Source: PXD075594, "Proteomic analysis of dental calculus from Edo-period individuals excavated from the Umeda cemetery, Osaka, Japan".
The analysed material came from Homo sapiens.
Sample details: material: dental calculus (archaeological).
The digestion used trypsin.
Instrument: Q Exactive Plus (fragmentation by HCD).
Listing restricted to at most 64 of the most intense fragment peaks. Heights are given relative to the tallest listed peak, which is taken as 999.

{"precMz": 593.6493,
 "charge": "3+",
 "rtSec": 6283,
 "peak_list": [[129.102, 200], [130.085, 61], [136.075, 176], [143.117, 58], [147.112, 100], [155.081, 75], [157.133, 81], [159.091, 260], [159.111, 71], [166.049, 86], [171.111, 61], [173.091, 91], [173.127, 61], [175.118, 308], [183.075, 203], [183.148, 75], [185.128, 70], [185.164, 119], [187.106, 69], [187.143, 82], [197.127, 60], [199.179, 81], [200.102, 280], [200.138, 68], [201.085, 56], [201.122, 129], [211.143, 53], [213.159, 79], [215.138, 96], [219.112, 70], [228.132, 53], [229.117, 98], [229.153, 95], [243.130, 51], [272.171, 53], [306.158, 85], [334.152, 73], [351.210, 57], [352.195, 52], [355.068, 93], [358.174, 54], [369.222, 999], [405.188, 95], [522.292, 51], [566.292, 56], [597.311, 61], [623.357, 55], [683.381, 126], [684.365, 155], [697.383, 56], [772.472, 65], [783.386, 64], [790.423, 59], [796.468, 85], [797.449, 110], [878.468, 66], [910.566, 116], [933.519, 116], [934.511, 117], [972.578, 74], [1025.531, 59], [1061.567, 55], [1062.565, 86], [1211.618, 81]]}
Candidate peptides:
#1 AQWFAIQHISLN[+0.9840]PPR: 85%
#2 AQWFAIQ[+0.9840]HISLNPPR: 10%
These differ only in where the modification sits.
Error: -0.2 ppm
Explained intensity: 42%
Bonds covered: 9 of 14
From protein: Eosinophil cationic protein (RNASE3, P12724)
Protein positions: 35-49
Organism: Homo sapiens
Neutral mass: 1777.926 Da
Order not fixed by the main ion series: A1-Q2, F4-I6, S10-N12
Fragment annotation for the leading candidate:
imm W	159.091
y1	175.118
b2-NH3	183.075
b2	200.102
y2	272.171
y3-H2O	351.210
y3-NH3	352.195
y3	369.222
WFA internal	405.188
y6	684.365
y12 2+	697.383
y13 2+	790.423
y7	797.449
y8	934.511
y9	1062.565